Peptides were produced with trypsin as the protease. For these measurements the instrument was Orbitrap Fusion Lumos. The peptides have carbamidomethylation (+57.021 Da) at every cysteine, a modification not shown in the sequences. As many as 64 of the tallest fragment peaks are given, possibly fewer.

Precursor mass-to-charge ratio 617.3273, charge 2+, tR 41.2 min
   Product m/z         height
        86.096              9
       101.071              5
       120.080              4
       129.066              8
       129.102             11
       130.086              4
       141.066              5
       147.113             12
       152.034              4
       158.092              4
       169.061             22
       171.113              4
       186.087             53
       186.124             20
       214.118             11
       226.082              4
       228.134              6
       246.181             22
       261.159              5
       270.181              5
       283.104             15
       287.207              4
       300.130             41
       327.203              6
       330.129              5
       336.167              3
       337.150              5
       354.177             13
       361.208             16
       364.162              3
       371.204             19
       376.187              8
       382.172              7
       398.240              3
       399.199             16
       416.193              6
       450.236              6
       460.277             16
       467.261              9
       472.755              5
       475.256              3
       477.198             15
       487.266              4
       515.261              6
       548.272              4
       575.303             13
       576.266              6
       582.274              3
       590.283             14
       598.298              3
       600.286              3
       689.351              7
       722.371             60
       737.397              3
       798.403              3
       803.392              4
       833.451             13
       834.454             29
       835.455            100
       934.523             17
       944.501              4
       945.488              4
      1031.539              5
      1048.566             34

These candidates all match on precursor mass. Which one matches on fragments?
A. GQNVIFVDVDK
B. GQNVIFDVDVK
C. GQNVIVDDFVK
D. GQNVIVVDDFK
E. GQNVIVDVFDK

GQNVIFDVDVK, labeled B. Totals of matched b and y ions: 10 for A, 12 for B, 9 for C, 8 for D and 8 for E.

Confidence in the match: confident
Assignments:
| m/z | ion |
|---|---|
| 86.10 | Imm-L/I |
| 101.07 | Imm-Q |
| 120.08 | Imm-F |
| 129.10 | y1-H2O |
| 130.09 | y1-NH3 |
| 147.11 | y1 |
| 158.09 | a2 |
| 169.06 | b2-NH3 |
| 186.09 | b2 |
| 186.12 | int(NV-CO) |
| 214.12 | int(NV) |
| 246.18 | y2 |
| 261.16 | int(IF) |
| 283.10 | b3-NH3 |
| 300.13 | b3 |
| 327.20 | int(NVI) |
| 330.13 | int(DVD) |
| 361.21 | y3 |
| 371.20 | a4 |
| 376.19 | int(IFD) |
| 382.17 | b4-NH3 |
| 399.20 | b4 |
| 460.28 | y4 |
| 475.26 | int(VIFD) |
| 477.20 | int(FDVD) |
| 575.30 | y5 |
| 722.37 | y6 |
| 835.46 | y7 |
| 934.52 | y8 |
| 1031.54 | y9-NH3 |
| 1048.57 | y9 |